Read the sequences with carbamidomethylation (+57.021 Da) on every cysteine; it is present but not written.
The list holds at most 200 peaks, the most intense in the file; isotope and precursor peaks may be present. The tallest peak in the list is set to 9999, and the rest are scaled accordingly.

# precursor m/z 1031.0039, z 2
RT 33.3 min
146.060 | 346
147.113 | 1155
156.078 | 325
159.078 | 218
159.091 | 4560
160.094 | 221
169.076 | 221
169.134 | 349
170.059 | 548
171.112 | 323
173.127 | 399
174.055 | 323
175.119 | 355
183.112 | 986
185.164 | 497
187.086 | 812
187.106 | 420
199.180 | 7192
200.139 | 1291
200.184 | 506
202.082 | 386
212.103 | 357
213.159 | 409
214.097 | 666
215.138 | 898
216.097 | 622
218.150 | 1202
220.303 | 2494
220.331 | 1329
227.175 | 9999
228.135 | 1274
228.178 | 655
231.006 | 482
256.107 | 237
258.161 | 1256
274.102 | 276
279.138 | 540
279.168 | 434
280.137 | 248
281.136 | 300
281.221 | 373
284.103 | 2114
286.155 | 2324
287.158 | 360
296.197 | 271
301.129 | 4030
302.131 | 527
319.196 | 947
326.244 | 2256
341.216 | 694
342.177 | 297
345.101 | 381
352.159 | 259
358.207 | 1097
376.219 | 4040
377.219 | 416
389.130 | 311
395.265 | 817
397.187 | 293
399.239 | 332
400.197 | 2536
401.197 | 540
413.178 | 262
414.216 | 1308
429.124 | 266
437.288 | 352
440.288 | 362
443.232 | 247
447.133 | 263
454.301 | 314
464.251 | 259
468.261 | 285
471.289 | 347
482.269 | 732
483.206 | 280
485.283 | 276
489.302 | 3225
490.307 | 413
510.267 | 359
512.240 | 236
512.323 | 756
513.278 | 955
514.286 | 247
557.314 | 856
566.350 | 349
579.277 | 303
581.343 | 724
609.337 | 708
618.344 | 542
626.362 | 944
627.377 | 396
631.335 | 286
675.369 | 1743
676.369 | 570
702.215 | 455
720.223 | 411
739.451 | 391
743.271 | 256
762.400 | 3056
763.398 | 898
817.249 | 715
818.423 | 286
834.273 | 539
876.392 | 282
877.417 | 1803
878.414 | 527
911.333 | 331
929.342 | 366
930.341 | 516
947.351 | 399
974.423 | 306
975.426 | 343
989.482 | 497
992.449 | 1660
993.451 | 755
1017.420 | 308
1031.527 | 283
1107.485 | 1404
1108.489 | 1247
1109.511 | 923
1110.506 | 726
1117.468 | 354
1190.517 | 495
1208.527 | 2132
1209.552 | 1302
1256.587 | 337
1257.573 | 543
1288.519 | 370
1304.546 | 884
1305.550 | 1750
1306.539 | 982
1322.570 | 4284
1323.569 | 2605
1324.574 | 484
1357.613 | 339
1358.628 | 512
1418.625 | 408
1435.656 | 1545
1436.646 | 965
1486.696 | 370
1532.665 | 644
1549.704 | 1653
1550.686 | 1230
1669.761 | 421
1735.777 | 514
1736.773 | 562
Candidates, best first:
  LIVWNINTDDDSGEIGTAK [0.90]
Elemental formula: C89H141N23O33 | Bond coverage: 17 of 18 | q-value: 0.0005
Annotation:
* 147.113 = y1
* 159.078 = int GT
* 159.091 = immonium W
* 160.094 = immonium W iso1
* 171.112 = int IG
* 185.164 = int IV-CO
* 199.180 = a2
* 200.139 = y2-H2O
* 200.184 = a2 iso1
* 213.159 = int IV
* 216.097 = int NT
* 218.150 = y2
* 227.175 = b2
* 228.135 = int NI
* 228.178 = b2 iso1
* 258.161 = int VW-CO
* 274.102 = int SGE
* 286.155 = int VW
* 287.158 = int VW iso1
* 301.129 = int WN
* 302.131 = int WN iso1
* 319.196 = y3
* 326.244 = b3
* 342.177 = int NIN
* 358.207 = y4-H2O
* 376.219 = y4
* 377.219 = y4 iso1
* 389.130 = int DSGE
* 399.239 = int IVW
* 400.197 = int VWN
* 401.197 = int VWN iso1
* 414.216 = int WNI
* 447.133 = int TDDD
* 471.289 = y5-H2O
* 489.302 = y5
* 490.307 = y5 iso1
* 512.323 = b4
* 609.337 = b5-NH3
* 618.344 = y6
* 626.362 = b5
* 675.369 = y7
* 676.369 = y7 iso1
* 739.451 = b6
* 762.400 = y8
* 763.398 = y8 iso1
* 877.417 = y9
* 878.414 = y9 iso1
* 975.426 = y10-NH3
* 992.449 = y10
* 993.451 = y10 iso1
* 1107.485 = y11
* 1108.489 = y11 iso1
* 1190.517 = y12-H2O
* 1208.527 = y12
* 1305.550 = y13-NH3
* 1322.570 = y13
* 1323.569 = y13 iso1
* 1324.574 = y13 iso2
* 1418.625 = y14-NH3
* 1435.656 = y14
* 1532.665 = y15-NH3
* 1549.704 = y15
* 1735.777 = y16
* 1736.773 = y16 iso1

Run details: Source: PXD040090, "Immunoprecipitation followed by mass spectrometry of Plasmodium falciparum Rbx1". The sample material stems from Plasmodium falciparum 3D7. Sample conditions: treatment: Myc-Trap immunoprecipitation; extract: anti-Myc immunoprecipitate eluate. Peptides were produced with trypsin as the protease. The instrument in this experiment was Q Exactive HF; ions were fragmented by HCD.